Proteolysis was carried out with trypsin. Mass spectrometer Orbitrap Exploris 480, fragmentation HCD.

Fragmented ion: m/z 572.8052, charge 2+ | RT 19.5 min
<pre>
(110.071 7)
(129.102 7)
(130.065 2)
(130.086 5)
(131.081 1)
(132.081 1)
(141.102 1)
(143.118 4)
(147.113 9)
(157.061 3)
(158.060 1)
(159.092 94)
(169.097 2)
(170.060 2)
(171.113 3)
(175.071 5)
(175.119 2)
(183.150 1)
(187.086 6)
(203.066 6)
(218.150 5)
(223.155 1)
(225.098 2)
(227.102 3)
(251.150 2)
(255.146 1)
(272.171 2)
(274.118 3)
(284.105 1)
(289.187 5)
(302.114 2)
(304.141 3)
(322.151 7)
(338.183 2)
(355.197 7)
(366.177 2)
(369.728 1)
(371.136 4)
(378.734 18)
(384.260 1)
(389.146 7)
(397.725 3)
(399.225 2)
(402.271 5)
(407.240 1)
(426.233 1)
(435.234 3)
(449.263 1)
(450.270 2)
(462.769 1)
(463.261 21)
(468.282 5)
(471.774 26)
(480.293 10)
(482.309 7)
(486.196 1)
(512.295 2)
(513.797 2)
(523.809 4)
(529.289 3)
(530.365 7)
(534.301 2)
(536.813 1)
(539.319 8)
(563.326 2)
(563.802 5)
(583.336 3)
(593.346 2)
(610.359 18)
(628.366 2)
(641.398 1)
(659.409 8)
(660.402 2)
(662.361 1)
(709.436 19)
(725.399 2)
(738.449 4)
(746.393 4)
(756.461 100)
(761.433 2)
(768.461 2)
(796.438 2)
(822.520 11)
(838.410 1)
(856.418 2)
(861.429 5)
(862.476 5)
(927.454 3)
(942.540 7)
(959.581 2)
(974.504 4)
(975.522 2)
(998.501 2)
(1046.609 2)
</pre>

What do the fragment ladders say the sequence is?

A neutral mass of 1143.596 Da follows from the precursor at m/z 572.8052 with charge 2+.

From a start of water plus a proton (19.018), the y ions read from the C-terminal end:
y1 147.113: +128.095 = K
y2 218.150: +71.037 = A
y3 289.187: +71.037 = A
y4 402.271: +113.084 = L/I
y5 530.365: +128.094 = K
y6 659.409: +129.044 = E
y7 756.461: +97.052 = P
y8 942.540: +186.079 = W
Delta mass, final y ion to intact peptide (MH+): 202.06 = a gap that could be A + M, or C + V, or D + S

From a start of one proton (1.007), the b ions read from the N-terminal end:
b2 203.066: +202.059 = a gap that could be A + M, or C + V, or D + S
b3 389.146: +186.080 = W
b4 486.196: +97.050 = P
b ion 856.418: +370.222 = residues not identified by this step
b ion 927.454: +71.036 = A
b ion 998.501: +71.047 = A
From the last b ion up to MH+ less water: 128.09 = K

Together the steps give [gap 202.059]WPEKLAAK, with each open stretch written as its mass. L is written for L/I.

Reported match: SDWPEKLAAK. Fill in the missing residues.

Gap 202.059 -> SD (202.059)
Its calculated mass is 1143.592 Da, and the precursor gives 1143.596.

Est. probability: 0.99
Peaks accounted for: 129.102 is y1-H2O, 130.086 is y1-NH3, 147.113 is y1, 159.092 is Imm-W, 175.071 is a2, 203.066 is b2, 218.150 is y2, 227.102 is int. PE, 274.118 is int. DW-CO, 289.187 is y3, 302.114 is int. DW, 355.197 is int. PEK, 369.728 is y7-H2O++, 371.136 is b3-H2O, 378.734 is y7++, 384.260 is y4-H2O, 389.146 is b3, 402.271 is y4, 462.769 is y8-H2O++, 463.261 is y8-NH3++, 468.282 is int. PEKL, 471.774 is y8++, 486.196 is b4, 529.289 is y9++, 530.365 is y5, 539.319 is int. PEKLA, 563.802 is prec-H2O++, 610.359 is int. PEKLAA, 641.398 is y6-H2O, 659.409 is y6, 738.449 is y7-H2O, 756.461 is y7, 838.410 is b7-H2O, 856.418 is b7, 927.454 is b8, 942.540 is y8, 998.501 is b9